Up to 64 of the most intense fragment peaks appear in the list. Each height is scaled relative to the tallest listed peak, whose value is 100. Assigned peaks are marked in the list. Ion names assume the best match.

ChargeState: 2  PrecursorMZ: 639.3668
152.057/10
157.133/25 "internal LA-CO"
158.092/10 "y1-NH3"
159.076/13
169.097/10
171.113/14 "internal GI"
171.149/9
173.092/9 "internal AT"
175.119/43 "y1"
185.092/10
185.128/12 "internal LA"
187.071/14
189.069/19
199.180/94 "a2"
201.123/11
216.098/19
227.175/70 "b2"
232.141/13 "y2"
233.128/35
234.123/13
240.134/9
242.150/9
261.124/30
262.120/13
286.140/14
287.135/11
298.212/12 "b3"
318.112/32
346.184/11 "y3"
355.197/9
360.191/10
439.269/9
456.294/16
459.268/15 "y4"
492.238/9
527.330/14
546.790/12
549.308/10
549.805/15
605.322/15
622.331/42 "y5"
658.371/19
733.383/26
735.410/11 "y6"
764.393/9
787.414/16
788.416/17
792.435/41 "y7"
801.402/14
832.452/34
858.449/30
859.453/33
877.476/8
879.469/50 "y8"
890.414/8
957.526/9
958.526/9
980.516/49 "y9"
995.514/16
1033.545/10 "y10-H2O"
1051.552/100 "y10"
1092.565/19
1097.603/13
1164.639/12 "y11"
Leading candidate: ILATSGIYLNGR (0.99)
Formula: C57H96N16O17; Theoretical neutral mass: 1276.7139 Da; Precursor error: +4.0 ppm; Explained intensity: 49%; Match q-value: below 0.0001; Protein's organism: Ruegeria pomeroyi
Probably co-isolated: MGEVAEMAPALR (2+), giving b2 189.07, b3 318.11, y4 456.29, y5 527.33, y6 658.37, y7 787.41, y8 858.45

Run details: Species listed for the study: Alteromonas macleodii and Ruegeria pomeroyi DSS-3. Conditions of this sample: strain: DSS-3; material: cells; medium: glucose + acetate. The digestion used trypsin. The experiment used Orbitrap Fusion as its mass spectrometer.